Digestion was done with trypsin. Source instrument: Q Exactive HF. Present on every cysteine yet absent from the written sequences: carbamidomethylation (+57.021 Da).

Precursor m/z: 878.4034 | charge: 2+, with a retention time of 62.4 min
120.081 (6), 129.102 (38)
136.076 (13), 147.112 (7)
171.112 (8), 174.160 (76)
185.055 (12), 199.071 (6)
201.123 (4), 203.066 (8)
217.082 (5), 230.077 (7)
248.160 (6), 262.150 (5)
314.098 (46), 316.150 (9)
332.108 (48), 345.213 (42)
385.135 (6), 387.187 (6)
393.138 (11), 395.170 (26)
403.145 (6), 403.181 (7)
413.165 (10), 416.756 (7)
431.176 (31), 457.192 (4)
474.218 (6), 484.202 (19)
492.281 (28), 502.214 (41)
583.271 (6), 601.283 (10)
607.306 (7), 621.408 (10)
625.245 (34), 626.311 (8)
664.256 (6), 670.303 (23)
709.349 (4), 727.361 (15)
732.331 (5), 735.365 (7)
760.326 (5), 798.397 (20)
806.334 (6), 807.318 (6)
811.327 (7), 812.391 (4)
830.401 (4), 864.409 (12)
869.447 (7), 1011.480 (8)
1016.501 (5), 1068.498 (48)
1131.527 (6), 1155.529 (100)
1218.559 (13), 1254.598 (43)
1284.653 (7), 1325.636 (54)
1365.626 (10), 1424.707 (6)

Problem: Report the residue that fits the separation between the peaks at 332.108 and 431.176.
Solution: Peak-to-peak difference 99.068; matches valine (V), residue mass 99.068.

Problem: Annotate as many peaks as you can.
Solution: 147.112 = y1 +K | 248.160 = y2 +T | 345.213 = y3 +P | 492.281 = y4 +F | 607.306 = y5 +D | 735.365 = y6 +Q | 864.409 = y7 +E | 1011.480 = y8 +F | 1068.498 = y9 +G | 1155.529 = y10 +S | 1254.598 = y11 +V | 1325.636 = y12 +A | 1424.707 = y13 +V | 203.066 = b2 +DS | 332.108 = b3 +E | 431.176 = b4 +V | 502.214 = b5 +A | 601.283 = b6 +V | 129.102 = y1-H2O | 185.055 = b2-H2O | 314.098 = b3-H2O | 413.165 = b4-H2O | 484.202 = b5-H2O | 583.271 = b6-H2O | 670.303 = b7-H2O | 403.181 = a4 | 474.218 = a5 | 171.112 = internal VA | 199.071 = internal SE-H2O | 217.082 = internal SE | 316.150 = internal SEV | 387.187 = internal SEVA | 120.081 = immonium F

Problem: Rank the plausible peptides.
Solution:
1. DSEVAVSGFEQDFPTK (high, 99%)